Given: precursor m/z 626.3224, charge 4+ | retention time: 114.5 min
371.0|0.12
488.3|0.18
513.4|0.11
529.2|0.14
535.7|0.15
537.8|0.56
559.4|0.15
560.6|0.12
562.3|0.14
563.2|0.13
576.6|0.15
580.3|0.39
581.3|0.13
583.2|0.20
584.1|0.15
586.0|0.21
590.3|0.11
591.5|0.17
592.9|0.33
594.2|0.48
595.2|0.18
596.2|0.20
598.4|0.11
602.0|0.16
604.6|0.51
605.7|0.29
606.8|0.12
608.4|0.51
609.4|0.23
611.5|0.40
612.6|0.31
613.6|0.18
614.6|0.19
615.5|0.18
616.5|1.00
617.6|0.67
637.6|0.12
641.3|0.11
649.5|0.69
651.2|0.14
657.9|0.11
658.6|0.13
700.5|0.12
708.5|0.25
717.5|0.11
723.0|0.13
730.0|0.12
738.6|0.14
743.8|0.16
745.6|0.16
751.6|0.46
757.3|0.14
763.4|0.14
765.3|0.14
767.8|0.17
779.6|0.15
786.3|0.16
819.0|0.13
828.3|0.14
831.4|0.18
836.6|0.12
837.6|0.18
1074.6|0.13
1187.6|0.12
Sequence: TMEERLANEILDAANNTGAAVK(+43.01)K
Assignment confidence: fairly high
PTMs: carbamylation on K22; Theoretical neutral mass: 2501.2544 Da; Mass error: +2.4 ppm; Explained intensity: 28%; Bond coverage: 8 of 22; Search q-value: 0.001; Protein's organism: Bacillus subtilis; Precursor neutral mass: 2501.260 Da
Explained peaks: 488.3 is y4, 559.4 is y5, 616.5 is y6, 717.5 is y7, 602.0 is y12^2, 658.6 is y13^2, 1074.6 is b9, 537.8 is b9^2, 1187.6 is b10, 594.2 is b10^2, 651.2 is b11^2, 708.5 is b12^2, 598.4 is y6-H2O, 779.6 is y15^2 or b14^2, 831.4 is y8 or b7, 836.6 is y16^2 or b15^2

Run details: Sample: Bacillus subtilis subsp. subtilis str. 168. Conditions of this sample: strain: 168 trp+; material: cells; extract: Lys-C digest; method: LTQ Orbitrap Elite, CID. Peptide fragmentation: CID. Low-resolution MS/MS; allow 0.5 m/z on fragment masses.